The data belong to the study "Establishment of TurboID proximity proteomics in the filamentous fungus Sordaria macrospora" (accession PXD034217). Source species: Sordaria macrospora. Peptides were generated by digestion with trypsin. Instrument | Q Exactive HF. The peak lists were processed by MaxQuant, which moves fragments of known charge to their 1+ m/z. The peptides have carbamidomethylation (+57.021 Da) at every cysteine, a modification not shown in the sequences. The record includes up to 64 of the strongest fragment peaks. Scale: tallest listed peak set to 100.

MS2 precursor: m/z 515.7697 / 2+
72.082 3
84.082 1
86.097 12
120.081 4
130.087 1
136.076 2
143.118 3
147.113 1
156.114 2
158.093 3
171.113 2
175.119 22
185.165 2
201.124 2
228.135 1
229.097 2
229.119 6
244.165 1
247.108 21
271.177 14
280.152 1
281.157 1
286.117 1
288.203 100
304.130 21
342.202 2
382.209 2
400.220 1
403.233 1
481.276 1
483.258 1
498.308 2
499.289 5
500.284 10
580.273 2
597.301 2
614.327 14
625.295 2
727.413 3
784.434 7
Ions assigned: y1 at 175.12 | y2 at 288.20 | y3 at 403.23 | y4 at 500.28 | y5 at 614.33 | y6 at 727.41 | y7 at 784.43 | b2 at 247.11 | b3 at 304.13 | y1-NH3 at 158.09 | y2-NH3 at 271.18 | y4-NH3 at 483.26 | y5-NH3 at 597.30 | b2-H2O at 229.10 | b3-H2O at 286.12 | int(GL-CO) at 143.12 | int(GL) at 171.11 | int(DI-CO) at 201.12 | int(LN) at 228.14 | int(DI) at 229.12 | int(GLNP) at 382.21 | imm(L/I) at 86.10 | imm(F) at 120.08
Top candidate: (fo)-FAGLNPDIR
Conf.: 85%
Modifications: formylation on the N-terminus
Elemental formula: C46H71N13O14
Calculated mass: 1029.5243 Da
Mass error: +0.5 ppm
Matched intensity: 89%
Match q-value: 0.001
Observed mass: 1029.525 Da